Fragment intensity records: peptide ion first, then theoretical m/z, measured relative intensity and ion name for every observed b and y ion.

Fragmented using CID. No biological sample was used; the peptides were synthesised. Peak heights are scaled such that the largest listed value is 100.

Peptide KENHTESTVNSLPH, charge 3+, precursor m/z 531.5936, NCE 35
513.746  100 <b9^2+>
732.839  98 <y13^2+>
567.289  55 <y5>
253.130  24 <y2>
719.352  23 <b13^2+>
666.357  17 <y6>
453.246  17 <y4>
464.212  16 <b8^2+>
610.294  15 <b5>
413.688  15 <b7^2+>
370.172  15 <b6^2+>
668.318  12 <y12^2+>
570.768  9 <b10^2+>
509.247  9 <b4>
854.437  8 <y8>
492.243  8 <y9^2+>
767.405  7 <y7>
156.077  7 <y1>
427.722  6 <y8^2+>
372.188  5 <b3>
739.337  5 <b6>
366.214  4 <y3>
927.417  4 <b8>
384.206  4 <y7^2+>
284.148  3 <y5^2+>
305.651  3 <b5^2+>
826.369  3 <b7>
1026.485  2 <b9>
227.126  2 <y4^2+>
983.479  1 <y9>
258.145  1 <b2>
255.127  1 <b4^2+>
542.767  1 <y10^2+>
1227.560  1 <b11>
1140.528  1 <b10>
1221.586  1 <y11>

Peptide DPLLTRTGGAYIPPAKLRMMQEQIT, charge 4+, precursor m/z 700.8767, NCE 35
771.910  100 <y13^2+>
826.462  83 <b16^2+>
894.480  58 <b24^3+>
629.843  38 <b12^2+>
573.301  18 <b11^2+>
828.452  16 <y14^2+>
909.984  14 <y15^2+>
863.473  13 <y23^3+>
1258.679  13 <b12>
326.171  11 <b3>
630.671  11 <y16^3+>
1145.595  11 <b11>
491.769  10 <b10^2+>
814.099  9 <b22^3+>
754.401  9 <y20^3+>
439.255  9 <b4>
911.495  8 <b9>
982.532  8 <b10>
762.414  5 <b15^2+>
678.370  4 <b13^2+>
974.013  4 <y17^2+>
684.719  4 <b19^3+>
749.350  4 <y6>
668.685  3 <y18^3+>
639.339  3 <y10^2+>
1053.048  3 <y19^2+>
674.857  3 <y11^2+>
945.502  3 <y16^2+>
618.309  3 <y5>
1002.524  3 <y18^2+>
723.384  2 <y12^2+>
728.399  2 <b20^3+>
854.473  2 <b8>
880.390  2 <y7>
540.303  2 <b5>
797.452  2 <b7>
456.251  1 <b9^2+>
233.150  1 <y2>
427.740  1 <b8^2+>
552.637  1 <y14^3+>
1026.575  1 <b19^2+>
348.706  1 <b6^2+>
399.229  1 <b7^2+>
575.291  1 <y9^2+>
490.251  1 <y4>
788.084  1 <y21^3+>
726.896  1 <b14^2+>
213.087  1 <b2>
518.749  1 <y8^2+>
426.562  1 <y10^3+>
551.310  1 <b16^3+>
361.208  1 <y3>
450.241  1 <y11^3+>
1036.491  1 <y8>
1149.575  1 <y9>
1156.124  1 <b21^2+>
1284.675  1 <b23^2+>
1181.622  1 <y21^2+>
1220.646  1 <b22^2+>
1294.706  1 <y23^2+>
1277.670  1 <y10>

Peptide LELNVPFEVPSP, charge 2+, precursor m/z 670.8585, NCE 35
772.388  100 <y7>
569.329  67 <b5>
1041.562  16 <b9>
942.493  10 <b8>
399.224  7 <y4>
300.155  6 <y3>
1225.646  3 <b11>
871.456  2 <y8>
813.451  1 <b7>
470.261  1 <b4>
356.218  1 <b3>
985.499  1 <y9>
528.266  1 <y5>
1138.614  1 <b10>
243.134  1 <b2>
203.103  1 <y2>
1098.583  1 <y10>
1227.626  1 <y11>
675.335  1 <y6>